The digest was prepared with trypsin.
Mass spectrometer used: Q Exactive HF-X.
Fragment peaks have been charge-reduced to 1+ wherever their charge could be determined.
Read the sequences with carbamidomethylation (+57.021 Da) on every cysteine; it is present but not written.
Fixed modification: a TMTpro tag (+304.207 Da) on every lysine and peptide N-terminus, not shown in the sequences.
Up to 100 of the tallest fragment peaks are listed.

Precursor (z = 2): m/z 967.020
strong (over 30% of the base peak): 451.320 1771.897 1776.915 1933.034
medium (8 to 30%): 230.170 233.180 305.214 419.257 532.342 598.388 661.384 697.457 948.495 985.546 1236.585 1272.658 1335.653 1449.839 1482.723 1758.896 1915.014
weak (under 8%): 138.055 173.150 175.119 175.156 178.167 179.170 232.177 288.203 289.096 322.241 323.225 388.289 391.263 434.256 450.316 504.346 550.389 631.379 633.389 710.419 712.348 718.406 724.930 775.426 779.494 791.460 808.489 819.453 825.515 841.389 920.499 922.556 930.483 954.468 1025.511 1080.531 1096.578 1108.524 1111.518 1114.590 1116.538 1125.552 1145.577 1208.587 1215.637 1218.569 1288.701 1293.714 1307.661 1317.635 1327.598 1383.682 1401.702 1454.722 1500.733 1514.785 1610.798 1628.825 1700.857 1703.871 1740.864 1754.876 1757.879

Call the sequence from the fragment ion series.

Precursor neutral mass is 1932.025 Da (m/z 967.020, charge state 2+).

Series: y; read from: C-terminus; start: water plus a proton (19.018):
y1 451.320: +432.302 = K(+304.21)
y2 598.388: +147.068 = F
y3 697.457: +99.069 = V
y4 825.515: +128.058 = Q
y5 985.546: +160.031 = C(+57.02)
y6 1114.590: +129.044 = E
y7 1215.637: +101.047 = T
y8 1272.658: +57.021 = G
y9 1401.702: +129.044 = E
y10 1514.785: +113.083 = L/I
From: last y ion; to: whole peptide (MH+); difference: 418.25 = N with the terminal +304.21

For the b series, read from the N-terminus and start from a proton (1.007):
b1 419.257: +418.250 = N with the terminal +304.21
b2 532.342: +113.085 = L/I
b3 661.384: +129.042 = E
b4 718.406: +57.022 = G
b5 819.453: +101.047 = T
b6 948.495: +129.042 = E
b7 1108.524: +160.029 = C(+57.02)
b8 1236.585: +128.061 = Q
b9 1335.653: +99.068 = V
b10 1482.723: +147.070 = F
Step from the last b ion to MH+ less water: 432.30 = K(+304.21)

So the match is NLEGTECQVFK, and its mass works out to 1932.027 Da. Telling L from I takes more than these masses.

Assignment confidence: confident
Annotated peaks: int(CQ) (289.096) | tag ion (305.214) | a1 (391.263) | b1 (419.257) | y1 (451.320) | a2 (504.346) | b2 (532.342) | y2 (598.388) | a3 (633.389) | b3 (661.384) | y3 (697.457) | b4 (718.406) | a5 (791.460) | y4-NH3 (808.489) | b5 (819.453) | y4 (825.515) | a6 (920.499) | b6-H2O (930.483) | b6 (948.495) | y5 (985.546) | a7 (1080.531) | y6-H2O (1096.578) | b7 (1108.524) | y6 (1114.590) | a8 (1208.587) | y7 (1215.637) | b8-H2O (1218.569) | b8 (1236.585) | y8 (1272.658) | a9 (1307.661) | b9-H2O (1317.635) | b9 (1335.653) | y9-H2O (1383.682) | y9 (1401.702) | a10 (1454.722) | b10 (1482.723) | y10 (1514.785) | precursor (1933.034)